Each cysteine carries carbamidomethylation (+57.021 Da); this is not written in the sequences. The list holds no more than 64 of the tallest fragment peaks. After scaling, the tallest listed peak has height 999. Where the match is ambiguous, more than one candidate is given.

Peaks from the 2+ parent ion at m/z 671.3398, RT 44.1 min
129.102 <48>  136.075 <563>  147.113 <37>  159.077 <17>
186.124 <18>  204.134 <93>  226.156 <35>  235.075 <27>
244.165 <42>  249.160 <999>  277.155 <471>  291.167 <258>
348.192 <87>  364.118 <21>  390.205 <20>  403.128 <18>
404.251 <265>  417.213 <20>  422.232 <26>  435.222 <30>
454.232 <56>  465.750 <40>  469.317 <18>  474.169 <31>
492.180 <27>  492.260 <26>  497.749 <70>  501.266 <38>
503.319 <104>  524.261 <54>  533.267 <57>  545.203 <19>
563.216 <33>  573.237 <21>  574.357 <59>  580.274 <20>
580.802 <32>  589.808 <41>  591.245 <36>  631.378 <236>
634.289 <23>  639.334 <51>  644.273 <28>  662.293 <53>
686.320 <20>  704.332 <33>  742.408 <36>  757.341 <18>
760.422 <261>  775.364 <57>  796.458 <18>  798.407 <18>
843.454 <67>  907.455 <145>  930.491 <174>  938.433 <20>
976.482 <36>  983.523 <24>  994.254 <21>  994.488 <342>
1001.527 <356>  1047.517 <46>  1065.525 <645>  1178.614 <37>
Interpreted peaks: [(147.113, "y1 +K"), (204.134, "y2 +G"), (291.167, "y3 +S"), (404.251, "y4 +L"), (503.319, "y5 +V"), (574.357, "y6 +A"), (631.378, "y7 +G"), (760.422, "y8 +E"), (907.455, "y9 +M[Oxidation]"), (454.232, "y9++"), (994.488, "y10 +S"), (497.749, "y10++"), (1065.525, "y11 +A"), (533.267, "y11++"), (1178.614, "y12 +L"), (589.808, "y12++"), (277.155, "b2 +YL"), (348.192, "b3 +A"), (435.222, "b4 +S"), (938.433, "b9"), (129.102, "y1-H2O"), (186.124, "y2-H2O"), (742.408, "y8-H2O"), (843.454, "y9-CH4SO"), (422.232, "y9-CH4SO++"), (930.491, "y10-CH4SO"), (976.482, "y10-H2O"), (465.750, "y10-CH4SO++"), (1001.527, "y11-CH4SO"), (1047.517, "y11-H2O"), (501.266, "y11-CH4SO++"), (524.261, "y11-H2O++"), (580.802, "y12-H2O++"), (417.213, "b4-H2O"), (775.364, "b8-CH4SO"), (249.160, "a2"), (159.077, "int. AS"), (235.075, "int. SM[Oxidation]"), (364.118, "int. SM[Oxidation]E"), (136.075, "Imm-Y")]
Putative IDs:
1) YLASM[Oxidation]EGAVLSGK: 0.99
Modified residues: oxidation on M5
Chemical formula: C58H96N14O20S
Theoretical neutral mass: 1340.6646 Da
Mass error: +0.3 ppm
Matched intensity: 90%
From protein: Phytoene dehydrogenase (KIW84_052927, A0A9D4WQ12)
Organism: Pisum sativum
Neutral mass: 1340.665 Da
Residues the ladder does not order: none

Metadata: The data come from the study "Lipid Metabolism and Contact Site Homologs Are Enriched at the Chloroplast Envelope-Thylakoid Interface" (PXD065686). The sample analysed here came from Lathyrus oleraceus. Sample details: material: chloroplast membrane fraction; extract: sucrose gradient membrane fraction, in-gel tryptic digest. Digestion of the proteins employed trypsin. The peptides were measured on Orbitrap Eclipse.